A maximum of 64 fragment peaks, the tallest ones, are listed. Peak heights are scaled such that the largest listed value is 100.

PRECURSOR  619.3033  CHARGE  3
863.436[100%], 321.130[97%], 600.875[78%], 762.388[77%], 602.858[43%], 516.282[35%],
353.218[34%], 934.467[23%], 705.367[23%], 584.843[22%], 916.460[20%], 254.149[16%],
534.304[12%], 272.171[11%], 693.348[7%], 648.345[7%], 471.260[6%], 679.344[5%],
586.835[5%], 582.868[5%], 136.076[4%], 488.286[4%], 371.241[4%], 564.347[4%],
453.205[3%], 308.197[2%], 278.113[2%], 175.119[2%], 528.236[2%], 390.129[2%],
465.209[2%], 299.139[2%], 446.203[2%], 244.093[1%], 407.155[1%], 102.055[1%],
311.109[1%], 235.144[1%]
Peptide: [+26.0157]-INVYYNEATGGNYVPR
P(correct): 85%
Other candidates: anything else [15%]
Precursor mass error: -1.1 ppm | Intensity explained: 58% | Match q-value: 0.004 | Species: Bos taurus | Residues whose order the peaks leave open: I1-N2, N6-E7
Fragment matches: 175.12 (y1), 272.17 (y2), 371.24 (y3), 534.30 (y4), 648.35 (y5), 705.37 (y6), 762.39 (y7), 863.44 (y8), 934.47 (y9), 254.15 (b2), 353.22 (b3), 516.28 (b4), 679.34 (b5), 916.46 (y9-H2O), 488.29 (a4), 244.09 (int. NE), 278.11 (int. YN), 407.16 (int. YNE), 102.06 (Imm-E), 136.08 (Imm-Y)

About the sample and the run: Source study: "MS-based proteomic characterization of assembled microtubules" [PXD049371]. The material is from Bos taurus. Conditions of this sample: material: assembled microtubules from brain tubulin; treatment: assembly with GDP-tubulin. The proteins had been digested by trypsin. Recorded on Q Exactive HF.